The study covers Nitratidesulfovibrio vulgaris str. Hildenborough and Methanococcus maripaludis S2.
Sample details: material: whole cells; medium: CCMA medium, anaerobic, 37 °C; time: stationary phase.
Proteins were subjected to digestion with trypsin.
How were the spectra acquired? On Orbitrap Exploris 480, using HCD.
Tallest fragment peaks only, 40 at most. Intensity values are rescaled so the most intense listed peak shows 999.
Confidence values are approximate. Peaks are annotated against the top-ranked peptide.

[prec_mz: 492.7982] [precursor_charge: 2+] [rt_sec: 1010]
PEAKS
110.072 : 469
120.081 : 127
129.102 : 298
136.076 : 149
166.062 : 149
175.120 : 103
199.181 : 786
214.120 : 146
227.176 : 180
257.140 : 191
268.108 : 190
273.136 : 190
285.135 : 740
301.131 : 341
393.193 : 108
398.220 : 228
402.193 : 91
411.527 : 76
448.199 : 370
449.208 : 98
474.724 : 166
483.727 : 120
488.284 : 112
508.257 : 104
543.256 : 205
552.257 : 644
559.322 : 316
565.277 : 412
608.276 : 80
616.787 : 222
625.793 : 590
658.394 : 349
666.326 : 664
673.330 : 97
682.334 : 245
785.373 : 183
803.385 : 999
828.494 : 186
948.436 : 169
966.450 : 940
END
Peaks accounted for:
488.284: y5
559.322: y6
658.394: y7
828.494: y9
214.120: b3
129.102: a2
First choice: GVGLVAGNVAK
Assignment confidence: 90%
Other candidates: nothing close
Mass error: +5.5 ppm
Share of listed intensity explained: 12%
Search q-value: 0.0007
Protein match: Small ribosomal subunit protein uS5 (rps5, Q6LXD3)
Protein positions: 158-168
Observed mass: 983.582 Da
Order not fixed by the main ion series: G1-V2, G7-K11
Probable co-eluting peptide: IIFHYHTGTMTR (3+, m/z 492.92): y1 175.120, b2 227.176, y4 508.257, y5 565.277, y6 666.326, y7 803.385, y8 966.450